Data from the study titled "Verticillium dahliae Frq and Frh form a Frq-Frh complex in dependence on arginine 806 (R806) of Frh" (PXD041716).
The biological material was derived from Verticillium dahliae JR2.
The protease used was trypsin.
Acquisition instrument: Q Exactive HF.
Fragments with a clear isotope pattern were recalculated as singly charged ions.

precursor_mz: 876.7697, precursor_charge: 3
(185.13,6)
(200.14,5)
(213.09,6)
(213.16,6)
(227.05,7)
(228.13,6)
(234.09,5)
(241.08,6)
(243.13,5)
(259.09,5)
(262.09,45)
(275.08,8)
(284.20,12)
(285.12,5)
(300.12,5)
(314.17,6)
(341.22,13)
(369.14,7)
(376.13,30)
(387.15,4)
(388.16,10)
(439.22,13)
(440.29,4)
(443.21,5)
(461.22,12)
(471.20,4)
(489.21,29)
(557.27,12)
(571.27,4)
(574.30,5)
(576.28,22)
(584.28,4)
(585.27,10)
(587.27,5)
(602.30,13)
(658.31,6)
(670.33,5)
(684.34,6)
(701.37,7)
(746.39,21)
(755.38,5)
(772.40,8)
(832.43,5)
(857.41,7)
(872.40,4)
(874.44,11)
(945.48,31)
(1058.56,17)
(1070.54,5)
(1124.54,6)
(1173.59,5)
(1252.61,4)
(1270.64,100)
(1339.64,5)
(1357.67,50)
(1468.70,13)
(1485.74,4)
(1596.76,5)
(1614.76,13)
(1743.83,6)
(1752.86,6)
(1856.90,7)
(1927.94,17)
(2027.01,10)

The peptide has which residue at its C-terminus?
That is lysine (K).

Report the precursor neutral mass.
That works out to 2627.287 Da: (m/z − 1.00728) × 3.

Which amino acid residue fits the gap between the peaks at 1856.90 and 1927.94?
The gap is 71.04, which matches alanine (A), residue mass 71.04.

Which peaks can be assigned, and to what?
439.22,y3
576.28,y4
746.39,y6
874.44,y7
945.48,y8
1058.56,y9
1173.59,y10
1270.64,y11
1357.67,y12
1485.74,y13
1743.83,y15
1856.90,y16
1927.94,y17
2027.01,y18
1070.54,y19^2
262.09,b2
376.13,b3
489.21,b4
602.30,b5
701.37,b6
772.40,b7
857.41,y7-NH3
670.33,y12-H2O^2
1468.70,y13-NH3
1596.76,y14-H2O
584.28,b5-H2O
585.27,b5-NH3
684.34,b6-NH3
755.38,b7-NH3
234.09,a2
461.22,a4
574.30,a5
185.13,int(AI)
200.14,int(NL-CO)
213.09,int(PD)
213.16,int(LV)
228.13,int(NL)
241.08,int(EE-H2O)
243.13,int(IE)
259.09,int(EE)
275.08,int(C[Carbamidomethyl]N)
284.20,int(LVA)
300.12,int(SPD)
314.17,int(AIE)
341.22,int(NLL)
369.14,int(EEQ-H2O)
387.15,int(EEQ)
388.16,int(C[Carbamidomethyl]NL)
440.29,int(NLLV)
443.21,int(AIEE)

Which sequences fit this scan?
TC[Carbamidomethyl]NLLVAIEEQSPDIAQGLHYEK (confidence 0.99)